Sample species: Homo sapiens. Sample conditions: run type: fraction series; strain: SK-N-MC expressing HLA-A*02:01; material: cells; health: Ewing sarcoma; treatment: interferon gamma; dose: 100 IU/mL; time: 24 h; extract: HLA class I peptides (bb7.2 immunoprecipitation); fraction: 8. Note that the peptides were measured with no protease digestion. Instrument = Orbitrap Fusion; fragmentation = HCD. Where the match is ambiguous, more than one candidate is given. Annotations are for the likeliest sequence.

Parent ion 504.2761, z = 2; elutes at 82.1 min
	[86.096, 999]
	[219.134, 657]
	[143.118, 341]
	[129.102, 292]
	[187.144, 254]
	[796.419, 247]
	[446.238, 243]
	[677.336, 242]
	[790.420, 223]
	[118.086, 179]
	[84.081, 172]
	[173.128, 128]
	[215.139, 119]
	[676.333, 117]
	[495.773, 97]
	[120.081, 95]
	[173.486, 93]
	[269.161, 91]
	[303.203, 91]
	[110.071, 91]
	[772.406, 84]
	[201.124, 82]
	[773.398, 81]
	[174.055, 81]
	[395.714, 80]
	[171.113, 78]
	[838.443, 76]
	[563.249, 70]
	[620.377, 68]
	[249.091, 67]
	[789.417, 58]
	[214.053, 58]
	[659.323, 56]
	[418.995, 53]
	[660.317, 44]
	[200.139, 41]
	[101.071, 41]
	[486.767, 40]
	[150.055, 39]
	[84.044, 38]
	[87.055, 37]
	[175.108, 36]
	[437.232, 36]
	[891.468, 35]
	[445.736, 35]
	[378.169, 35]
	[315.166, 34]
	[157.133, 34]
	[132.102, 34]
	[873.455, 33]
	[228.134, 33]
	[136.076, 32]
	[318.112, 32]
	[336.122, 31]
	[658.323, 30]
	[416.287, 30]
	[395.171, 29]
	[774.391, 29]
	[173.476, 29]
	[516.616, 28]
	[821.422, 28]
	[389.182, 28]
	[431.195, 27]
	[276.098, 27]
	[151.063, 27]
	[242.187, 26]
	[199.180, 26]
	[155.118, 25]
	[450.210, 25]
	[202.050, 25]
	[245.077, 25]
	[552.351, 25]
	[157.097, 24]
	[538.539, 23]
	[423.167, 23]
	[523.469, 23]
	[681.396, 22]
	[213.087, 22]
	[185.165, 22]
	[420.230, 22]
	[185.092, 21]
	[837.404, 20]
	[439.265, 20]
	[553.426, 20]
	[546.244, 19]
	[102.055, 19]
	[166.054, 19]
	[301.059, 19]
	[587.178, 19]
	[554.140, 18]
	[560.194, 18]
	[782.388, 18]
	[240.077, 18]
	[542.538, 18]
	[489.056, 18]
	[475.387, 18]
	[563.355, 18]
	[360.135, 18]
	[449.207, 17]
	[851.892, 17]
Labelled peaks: 86.096: Imm-L/I, 87.055: Imm-N, 118.086: y1, 185.092: b2-CH4SO, 201.124: y2-H2O, 219.134: y2, 249.091: b2, 315.166: internal SLN, 318.112: b3-H2O, 336.122: b3, 431.195: b4-H2O, 449.207: b4, 563.249: b5, 658.323: b6-H2O, 676.333: b6, 789.417: b7
Top candidate: TM[Oxidation]SLNIITV
ID confidence: confident, 99%
Alternatives: none
Modifications: oxidation on M2
Elemental formula: C43H78N10O15S
Matched intensity: 33%
Backbone bonds with an ion: 7 of 8
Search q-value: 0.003
Precursor neutral mass: 1006.538 Da
Residues whose order the peaks leave open: T1-M2